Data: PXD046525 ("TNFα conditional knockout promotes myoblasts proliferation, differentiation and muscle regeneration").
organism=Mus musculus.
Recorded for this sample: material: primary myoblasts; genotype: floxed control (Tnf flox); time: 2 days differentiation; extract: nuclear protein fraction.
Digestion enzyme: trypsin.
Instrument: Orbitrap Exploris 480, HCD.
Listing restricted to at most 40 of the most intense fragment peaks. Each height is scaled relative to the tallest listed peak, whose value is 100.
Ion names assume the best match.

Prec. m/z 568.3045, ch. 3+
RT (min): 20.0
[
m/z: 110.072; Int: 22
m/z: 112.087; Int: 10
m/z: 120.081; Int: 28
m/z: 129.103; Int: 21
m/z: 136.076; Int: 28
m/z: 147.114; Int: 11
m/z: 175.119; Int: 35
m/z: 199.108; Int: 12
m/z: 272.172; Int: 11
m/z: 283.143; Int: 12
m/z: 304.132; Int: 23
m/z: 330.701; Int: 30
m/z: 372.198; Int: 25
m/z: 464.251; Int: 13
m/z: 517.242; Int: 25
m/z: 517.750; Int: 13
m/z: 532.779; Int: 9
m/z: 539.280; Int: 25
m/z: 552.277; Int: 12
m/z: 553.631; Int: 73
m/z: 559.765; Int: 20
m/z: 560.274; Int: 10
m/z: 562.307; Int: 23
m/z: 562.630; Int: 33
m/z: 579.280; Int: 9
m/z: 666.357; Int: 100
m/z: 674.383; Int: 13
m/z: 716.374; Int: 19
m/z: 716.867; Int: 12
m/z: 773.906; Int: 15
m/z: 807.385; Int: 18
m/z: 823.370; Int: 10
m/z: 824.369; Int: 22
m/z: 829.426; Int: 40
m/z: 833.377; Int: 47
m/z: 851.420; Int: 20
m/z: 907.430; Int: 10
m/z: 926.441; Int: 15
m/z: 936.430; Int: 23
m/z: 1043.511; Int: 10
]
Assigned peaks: y1 +R (175.119), y2 +P (272.172), y5²⁺ +R[Dimethyl]GF (330.701), y9²⁺ (532.779), y12²⁺ +PGI (666.357), b3 +TNR (372.198), b10 (1043.511), b13²⁺ +R[Dimethyl]GF (716.374), precursor-H2O³⁺ (562.307), precursor-NH3³⁺ (562.630), immonium R-NH3 (112.087), immonium F (120.081)
ID: TNRPGISTTDR[Dimethyl]GFPR
Estimated confidence: 40%
Precursor neutral mass: 1701.892 Da